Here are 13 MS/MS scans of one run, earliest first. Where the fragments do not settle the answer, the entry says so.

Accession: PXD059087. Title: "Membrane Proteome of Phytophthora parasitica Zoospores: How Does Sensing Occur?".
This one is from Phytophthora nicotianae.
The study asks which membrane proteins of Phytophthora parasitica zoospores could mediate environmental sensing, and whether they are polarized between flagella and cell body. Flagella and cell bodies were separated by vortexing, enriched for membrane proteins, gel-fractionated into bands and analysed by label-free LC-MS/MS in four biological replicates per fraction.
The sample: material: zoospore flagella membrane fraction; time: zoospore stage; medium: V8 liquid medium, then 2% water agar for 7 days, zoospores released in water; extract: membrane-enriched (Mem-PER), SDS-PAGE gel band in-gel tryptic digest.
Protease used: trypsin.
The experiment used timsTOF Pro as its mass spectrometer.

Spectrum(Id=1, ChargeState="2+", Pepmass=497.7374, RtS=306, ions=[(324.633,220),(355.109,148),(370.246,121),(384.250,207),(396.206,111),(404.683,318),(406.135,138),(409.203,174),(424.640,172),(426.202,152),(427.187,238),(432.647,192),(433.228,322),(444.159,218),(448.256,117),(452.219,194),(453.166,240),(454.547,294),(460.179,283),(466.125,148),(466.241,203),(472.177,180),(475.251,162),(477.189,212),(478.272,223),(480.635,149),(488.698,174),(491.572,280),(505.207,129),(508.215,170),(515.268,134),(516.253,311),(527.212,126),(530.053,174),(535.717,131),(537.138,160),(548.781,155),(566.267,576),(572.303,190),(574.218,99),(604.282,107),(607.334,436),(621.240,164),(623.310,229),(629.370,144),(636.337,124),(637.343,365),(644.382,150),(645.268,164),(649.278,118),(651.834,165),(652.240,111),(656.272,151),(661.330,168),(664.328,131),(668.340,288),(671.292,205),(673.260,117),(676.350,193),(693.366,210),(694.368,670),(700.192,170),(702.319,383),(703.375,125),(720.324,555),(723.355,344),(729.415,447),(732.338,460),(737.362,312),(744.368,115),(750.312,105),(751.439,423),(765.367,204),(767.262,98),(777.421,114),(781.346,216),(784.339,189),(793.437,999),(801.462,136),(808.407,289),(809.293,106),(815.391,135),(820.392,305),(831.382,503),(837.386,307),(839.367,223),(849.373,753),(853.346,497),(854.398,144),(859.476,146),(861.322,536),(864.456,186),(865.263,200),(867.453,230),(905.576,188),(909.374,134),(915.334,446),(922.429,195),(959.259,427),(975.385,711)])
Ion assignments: no ion series assigned
Suggested sequence: not identified

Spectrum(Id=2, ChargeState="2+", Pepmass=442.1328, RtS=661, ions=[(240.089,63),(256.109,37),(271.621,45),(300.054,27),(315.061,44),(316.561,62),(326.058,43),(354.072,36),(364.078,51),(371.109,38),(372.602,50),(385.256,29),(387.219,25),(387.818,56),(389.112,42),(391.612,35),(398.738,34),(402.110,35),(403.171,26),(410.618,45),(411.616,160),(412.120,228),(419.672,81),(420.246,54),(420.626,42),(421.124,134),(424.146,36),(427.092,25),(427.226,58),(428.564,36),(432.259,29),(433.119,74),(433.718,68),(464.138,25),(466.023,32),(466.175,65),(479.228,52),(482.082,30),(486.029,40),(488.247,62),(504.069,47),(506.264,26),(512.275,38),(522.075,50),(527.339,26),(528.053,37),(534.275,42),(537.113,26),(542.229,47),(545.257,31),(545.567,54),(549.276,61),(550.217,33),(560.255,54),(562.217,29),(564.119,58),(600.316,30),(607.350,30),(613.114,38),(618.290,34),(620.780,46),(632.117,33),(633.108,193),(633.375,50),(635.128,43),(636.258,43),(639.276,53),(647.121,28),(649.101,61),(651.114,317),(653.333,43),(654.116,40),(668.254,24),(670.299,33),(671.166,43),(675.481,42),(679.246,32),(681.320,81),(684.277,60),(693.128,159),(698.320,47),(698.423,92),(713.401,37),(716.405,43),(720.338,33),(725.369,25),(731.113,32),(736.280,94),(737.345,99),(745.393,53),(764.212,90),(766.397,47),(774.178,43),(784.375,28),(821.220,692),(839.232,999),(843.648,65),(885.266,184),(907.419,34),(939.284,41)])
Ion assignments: no ion series assigned
Suggested sequence: unassigned

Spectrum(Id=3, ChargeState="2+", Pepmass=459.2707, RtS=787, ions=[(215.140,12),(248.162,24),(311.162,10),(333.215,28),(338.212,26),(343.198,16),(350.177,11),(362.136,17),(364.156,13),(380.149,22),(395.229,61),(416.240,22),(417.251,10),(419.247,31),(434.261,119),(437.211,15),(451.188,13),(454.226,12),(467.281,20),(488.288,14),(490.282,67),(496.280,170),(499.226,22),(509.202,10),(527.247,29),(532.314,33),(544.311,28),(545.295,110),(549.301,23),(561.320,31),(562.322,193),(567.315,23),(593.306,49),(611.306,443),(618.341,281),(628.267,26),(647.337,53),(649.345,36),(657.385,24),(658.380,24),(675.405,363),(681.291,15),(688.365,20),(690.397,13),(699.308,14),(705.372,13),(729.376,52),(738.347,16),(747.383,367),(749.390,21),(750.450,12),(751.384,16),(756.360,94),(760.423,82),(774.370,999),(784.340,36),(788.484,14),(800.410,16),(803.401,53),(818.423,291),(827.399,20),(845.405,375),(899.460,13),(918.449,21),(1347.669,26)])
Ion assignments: {"333.22": "y3", "434.26": "y4", "562.32": "y5", "675.41": "y6", "338.21": "y6++", "788.48": "y7", "544.31": "y5-H2O", "545.30": "y5-NH3", "657.39": "y6-H2O", "658.38": "y6-NH3", "567.32": "b5-H2O", "215.14": "a2"}
Suggested sequence: EILQTVSK (confidence 90%)
Calculated monoisotopic mass: 916.5229 Da
Mass error: +4.2 ppm

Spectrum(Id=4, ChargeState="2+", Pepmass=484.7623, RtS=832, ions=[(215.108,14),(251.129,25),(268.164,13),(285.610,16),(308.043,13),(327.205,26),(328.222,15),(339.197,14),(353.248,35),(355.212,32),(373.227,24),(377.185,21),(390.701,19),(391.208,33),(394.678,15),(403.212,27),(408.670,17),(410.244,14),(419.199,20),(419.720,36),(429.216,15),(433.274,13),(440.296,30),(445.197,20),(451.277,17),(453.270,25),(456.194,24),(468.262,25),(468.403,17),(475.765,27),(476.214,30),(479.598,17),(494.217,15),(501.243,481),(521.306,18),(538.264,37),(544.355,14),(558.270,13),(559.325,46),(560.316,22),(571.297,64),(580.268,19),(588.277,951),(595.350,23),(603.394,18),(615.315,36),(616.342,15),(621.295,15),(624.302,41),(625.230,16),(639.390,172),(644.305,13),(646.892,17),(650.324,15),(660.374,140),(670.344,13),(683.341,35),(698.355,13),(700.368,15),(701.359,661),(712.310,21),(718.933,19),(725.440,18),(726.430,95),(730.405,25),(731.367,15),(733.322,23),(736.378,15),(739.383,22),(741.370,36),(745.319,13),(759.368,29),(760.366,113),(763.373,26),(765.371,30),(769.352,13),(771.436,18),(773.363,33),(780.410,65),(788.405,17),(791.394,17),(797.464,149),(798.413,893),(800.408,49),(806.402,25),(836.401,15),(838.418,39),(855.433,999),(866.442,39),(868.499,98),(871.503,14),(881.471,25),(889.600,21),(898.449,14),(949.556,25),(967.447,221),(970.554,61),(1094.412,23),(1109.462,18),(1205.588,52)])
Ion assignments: {"501.24": "y3", "701.36": "y5", "798.41": "y6", "855.43": "y7", "268.16": "b3", "390.70": "y6-H2O++", "624.30": "int. PSLYY"}
Suggested sequence: LGPSLYYR (confidence 35%)

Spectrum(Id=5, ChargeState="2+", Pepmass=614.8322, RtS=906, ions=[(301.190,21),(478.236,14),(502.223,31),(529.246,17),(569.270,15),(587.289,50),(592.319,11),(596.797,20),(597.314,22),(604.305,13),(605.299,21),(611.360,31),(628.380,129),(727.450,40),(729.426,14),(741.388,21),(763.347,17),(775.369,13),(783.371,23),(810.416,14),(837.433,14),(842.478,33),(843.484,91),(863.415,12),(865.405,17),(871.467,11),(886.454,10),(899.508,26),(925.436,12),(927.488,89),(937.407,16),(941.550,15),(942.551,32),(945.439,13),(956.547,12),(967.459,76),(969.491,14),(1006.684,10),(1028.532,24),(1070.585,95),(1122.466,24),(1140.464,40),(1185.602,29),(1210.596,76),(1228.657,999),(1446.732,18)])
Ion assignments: {"628.38": "y5", "727.45": "y6", "842.48": "y7", "941.55": "y8", "1070.59": "y9", "502.22": "b5", "611.36": "y5-NH3", "1228.66": "p"}
Suggested sequence: GTEVDVPDIKR (confidence 90%)
Calculated monoisotopic mass: 1227.6459 Da
Mass error: +3.2 ppm

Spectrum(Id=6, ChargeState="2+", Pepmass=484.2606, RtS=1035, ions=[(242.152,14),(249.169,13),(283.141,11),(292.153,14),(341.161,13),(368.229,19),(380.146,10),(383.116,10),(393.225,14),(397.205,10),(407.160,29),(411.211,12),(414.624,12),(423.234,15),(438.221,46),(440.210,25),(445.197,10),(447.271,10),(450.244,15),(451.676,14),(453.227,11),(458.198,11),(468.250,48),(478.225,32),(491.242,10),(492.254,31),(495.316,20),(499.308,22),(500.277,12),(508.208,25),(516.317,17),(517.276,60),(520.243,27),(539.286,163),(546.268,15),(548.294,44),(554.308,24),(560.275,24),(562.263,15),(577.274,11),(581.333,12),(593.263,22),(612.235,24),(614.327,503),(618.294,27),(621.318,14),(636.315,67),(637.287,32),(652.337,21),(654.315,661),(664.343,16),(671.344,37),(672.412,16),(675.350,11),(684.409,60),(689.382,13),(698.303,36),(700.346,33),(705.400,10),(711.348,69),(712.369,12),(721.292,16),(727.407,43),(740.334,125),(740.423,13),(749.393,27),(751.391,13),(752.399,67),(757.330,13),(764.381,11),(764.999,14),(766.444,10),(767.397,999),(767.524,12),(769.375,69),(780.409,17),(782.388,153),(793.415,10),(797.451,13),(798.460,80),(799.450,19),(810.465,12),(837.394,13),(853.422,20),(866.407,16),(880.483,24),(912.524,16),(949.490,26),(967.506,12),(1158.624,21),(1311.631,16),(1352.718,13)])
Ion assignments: {"468.25": "y4", "539.29": "y5", "654.32": "y6", "767.40": "y7", "880.48": "y8", "500.28": "b5", "450.24": "y4-H2O", "637.29": "y6-NH3", "749.39": "y7-H2O", "407.16": "int. DAGY"}
Suggested sequence: SLIDAGYTK (confidence 90%)
Calculated monoisotopic mass: 966.5022 Da
Mass error: +4.6 ppm

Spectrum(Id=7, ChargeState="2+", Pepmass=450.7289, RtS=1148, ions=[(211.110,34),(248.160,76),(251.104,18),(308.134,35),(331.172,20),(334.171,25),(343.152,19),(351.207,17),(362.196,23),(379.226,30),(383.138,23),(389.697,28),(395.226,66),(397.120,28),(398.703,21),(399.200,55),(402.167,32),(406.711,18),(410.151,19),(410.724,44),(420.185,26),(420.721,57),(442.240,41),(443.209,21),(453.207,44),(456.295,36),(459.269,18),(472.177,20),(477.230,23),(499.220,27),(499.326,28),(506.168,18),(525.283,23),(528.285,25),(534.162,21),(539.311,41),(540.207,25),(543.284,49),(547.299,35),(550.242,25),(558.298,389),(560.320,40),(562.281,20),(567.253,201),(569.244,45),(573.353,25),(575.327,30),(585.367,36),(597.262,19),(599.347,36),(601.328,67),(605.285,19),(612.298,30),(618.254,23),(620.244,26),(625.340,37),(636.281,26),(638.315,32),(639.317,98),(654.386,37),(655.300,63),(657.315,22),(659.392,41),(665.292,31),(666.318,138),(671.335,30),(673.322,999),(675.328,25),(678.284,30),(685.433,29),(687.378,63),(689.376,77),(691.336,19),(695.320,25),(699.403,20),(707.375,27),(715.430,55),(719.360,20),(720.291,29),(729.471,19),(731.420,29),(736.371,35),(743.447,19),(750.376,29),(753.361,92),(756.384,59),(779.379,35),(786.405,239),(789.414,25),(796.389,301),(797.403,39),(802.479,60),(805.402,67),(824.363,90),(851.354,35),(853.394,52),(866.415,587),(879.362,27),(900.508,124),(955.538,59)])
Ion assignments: {"248.16": "y2", "395.23": "y3", "558.30": "y4", "673.32": "y5", "786.41": "y6", "655.30": "y5-H2O", "211.11": "b2-NH3"}
Suggested sequence: NLDYFTK (confidence 85%)
Calculated monoisotopic mass: 899.4389 Da
Mass error: +4.8 ppm

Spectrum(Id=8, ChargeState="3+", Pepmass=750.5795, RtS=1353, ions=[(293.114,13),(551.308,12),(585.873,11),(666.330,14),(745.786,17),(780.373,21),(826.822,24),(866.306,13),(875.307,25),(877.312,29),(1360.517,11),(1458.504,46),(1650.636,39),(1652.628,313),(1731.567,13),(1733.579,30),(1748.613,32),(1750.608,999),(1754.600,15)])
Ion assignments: no ion series assigned
Suggested sequence: no reliable match

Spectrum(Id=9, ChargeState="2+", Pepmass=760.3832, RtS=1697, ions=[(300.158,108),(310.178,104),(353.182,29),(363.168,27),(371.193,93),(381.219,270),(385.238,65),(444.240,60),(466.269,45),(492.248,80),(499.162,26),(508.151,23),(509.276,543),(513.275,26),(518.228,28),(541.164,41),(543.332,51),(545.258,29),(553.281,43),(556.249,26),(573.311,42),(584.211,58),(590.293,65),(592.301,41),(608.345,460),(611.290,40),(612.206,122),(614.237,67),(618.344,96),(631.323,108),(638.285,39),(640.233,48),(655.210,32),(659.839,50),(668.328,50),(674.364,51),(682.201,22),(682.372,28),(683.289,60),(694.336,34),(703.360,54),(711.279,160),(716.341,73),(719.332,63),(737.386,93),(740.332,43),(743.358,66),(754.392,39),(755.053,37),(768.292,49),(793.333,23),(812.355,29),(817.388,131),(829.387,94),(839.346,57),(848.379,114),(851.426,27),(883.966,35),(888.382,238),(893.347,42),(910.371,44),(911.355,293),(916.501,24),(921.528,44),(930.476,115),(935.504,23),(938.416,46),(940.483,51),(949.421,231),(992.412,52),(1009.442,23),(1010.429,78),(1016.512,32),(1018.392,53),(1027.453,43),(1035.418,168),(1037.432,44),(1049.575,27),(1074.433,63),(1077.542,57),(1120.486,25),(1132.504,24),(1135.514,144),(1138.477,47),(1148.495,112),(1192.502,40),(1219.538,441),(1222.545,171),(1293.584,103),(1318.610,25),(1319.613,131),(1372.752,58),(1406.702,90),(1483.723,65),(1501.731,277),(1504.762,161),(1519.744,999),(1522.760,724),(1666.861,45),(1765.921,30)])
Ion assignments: {"553.28": "y4", "716.34": "y5", "817.39": "y6", "930.48": "y7", "1077.54": "y8", "1406.70": "y11", "590.29": "b5"}
Suggested sequence: LSNQFLTYTNYR (confidence 75%)

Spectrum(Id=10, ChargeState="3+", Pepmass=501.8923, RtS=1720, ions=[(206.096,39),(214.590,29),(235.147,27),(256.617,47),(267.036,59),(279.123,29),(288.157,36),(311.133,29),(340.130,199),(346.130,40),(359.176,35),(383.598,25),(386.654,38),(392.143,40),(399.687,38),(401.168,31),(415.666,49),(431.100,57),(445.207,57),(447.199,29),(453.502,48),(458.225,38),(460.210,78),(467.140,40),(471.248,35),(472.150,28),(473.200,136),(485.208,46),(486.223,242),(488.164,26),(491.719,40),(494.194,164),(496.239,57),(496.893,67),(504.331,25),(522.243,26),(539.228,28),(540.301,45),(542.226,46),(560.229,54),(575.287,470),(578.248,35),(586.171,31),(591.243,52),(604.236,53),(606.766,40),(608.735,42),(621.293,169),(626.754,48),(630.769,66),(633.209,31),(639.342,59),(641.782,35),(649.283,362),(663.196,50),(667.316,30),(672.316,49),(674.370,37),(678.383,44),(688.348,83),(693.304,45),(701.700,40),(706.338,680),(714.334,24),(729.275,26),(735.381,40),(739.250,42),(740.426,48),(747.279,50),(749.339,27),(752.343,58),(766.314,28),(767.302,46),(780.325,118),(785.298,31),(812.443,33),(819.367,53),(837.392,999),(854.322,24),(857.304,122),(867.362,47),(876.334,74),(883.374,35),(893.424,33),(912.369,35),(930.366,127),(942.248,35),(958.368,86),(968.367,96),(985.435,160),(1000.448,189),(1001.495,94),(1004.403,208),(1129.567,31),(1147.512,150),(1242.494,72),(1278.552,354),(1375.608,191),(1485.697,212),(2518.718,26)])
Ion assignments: {"706.34": "y6", "1000.45": "y8", "1147.51": "y9", "1278.55": "y10", "1375.61": "y11", "819.37": "y7-H2O", "491.72": "y8-H2O++", "630.77": "y10-H2O++", "486.22": "b4-H2O", "649.28": "b5-H2O", "780.33": "b6-H2O", "473.20": "int. MGHF"}
Suggested sequence: QPMFYMMGHFSK (confidence 98%)
Calculated monoisotopic mass: 1502.6509 Da
Mass error: +2.8 ppm
Protein's organism: Phytophthora nicotianae

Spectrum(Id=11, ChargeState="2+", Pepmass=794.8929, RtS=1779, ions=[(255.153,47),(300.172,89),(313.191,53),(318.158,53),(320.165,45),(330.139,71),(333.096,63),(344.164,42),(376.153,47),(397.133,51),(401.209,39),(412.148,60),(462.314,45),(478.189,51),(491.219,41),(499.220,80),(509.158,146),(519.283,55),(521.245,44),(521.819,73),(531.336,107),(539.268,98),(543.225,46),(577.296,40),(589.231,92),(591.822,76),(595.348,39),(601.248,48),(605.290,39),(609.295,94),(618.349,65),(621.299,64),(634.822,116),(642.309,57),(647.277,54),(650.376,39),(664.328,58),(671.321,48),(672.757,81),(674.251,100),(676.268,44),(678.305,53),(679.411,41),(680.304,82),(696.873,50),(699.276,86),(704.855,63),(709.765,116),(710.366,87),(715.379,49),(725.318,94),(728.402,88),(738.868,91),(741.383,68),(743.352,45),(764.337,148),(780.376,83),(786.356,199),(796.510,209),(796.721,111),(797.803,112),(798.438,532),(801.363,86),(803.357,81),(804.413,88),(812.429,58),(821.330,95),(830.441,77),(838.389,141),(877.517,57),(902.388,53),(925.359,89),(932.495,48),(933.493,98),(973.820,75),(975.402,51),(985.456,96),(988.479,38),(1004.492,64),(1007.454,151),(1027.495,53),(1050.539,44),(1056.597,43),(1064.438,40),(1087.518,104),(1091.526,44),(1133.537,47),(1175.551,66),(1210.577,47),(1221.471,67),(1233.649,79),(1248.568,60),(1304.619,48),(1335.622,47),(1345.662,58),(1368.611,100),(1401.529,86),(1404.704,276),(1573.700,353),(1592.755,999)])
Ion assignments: no ion series assigned
Suggested sequence: unassigned

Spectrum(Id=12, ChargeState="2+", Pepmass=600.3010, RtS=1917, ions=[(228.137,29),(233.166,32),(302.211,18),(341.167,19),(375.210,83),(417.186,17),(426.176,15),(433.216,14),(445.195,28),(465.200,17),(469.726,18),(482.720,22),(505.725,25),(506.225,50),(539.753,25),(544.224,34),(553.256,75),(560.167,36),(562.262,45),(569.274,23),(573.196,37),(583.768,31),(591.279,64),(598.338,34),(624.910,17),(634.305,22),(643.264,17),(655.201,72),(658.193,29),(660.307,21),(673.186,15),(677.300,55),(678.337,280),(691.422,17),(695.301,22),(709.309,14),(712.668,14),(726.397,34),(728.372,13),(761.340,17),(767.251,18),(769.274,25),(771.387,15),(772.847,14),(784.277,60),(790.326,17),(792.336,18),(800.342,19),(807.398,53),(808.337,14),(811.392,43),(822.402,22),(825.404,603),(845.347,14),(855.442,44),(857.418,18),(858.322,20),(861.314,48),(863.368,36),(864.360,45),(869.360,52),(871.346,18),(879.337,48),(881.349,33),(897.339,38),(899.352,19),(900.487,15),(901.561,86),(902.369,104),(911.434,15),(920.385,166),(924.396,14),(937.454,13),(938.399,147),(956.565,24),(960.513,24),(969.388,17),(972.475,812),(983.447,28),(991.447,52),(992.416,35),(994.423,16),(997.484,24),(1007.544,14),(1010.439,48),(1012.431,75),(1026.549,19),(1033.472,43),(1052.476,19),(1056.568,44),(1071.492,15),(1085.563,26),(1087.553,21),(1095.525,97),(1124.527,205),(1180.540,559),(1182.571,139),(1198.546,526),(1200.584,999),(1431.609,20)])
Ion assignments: {"678.34": "y6", "825.40": "y7", "972.48": "y8", "1085.56": "y9", "228.14": "b2", "375.21": "b3", "807.40": "y7-H2O", "445.20": "int. TDLD"}
Suggested sequence: NLFFSTDLDK (confidence 40%)

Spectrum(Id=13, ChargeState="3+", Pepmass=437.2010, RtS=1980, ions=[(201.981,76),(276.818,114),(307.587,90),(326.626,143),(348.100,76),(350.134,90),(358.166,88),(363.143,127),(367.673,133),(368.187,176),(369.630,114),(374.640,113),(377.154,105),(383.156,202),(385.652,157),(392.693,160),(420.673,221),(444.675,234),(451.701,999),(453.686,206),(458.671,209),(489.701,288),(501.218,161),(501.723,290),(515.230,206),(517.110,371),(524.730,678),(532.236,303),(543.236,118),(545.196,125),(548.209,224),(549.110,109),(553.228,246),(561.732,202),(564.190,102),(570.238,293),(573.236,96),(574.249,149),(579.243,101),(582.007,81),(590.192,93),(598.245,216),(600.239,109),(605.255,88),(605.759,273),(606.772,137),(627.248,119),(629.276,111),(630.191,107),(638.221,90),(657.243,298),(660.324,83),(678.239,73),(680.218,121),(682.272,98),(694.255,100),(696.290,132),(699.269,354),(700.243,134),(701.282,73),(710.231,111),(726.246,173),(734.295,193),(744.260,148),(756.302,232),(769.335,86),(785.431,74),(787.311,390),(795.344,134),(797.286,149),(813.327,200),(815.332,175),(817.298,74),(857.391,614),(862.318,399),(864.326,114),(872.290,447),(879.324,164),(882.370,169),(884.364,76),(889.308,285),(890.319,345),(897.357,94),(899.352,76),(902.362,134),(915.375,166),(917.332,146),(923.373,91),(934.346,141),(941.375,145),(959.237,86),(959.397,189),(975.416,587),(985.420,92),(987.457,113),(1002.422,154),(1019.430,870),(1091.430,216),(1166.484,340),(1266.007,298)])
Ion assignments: no ion series assigned
Suggested sequence: none found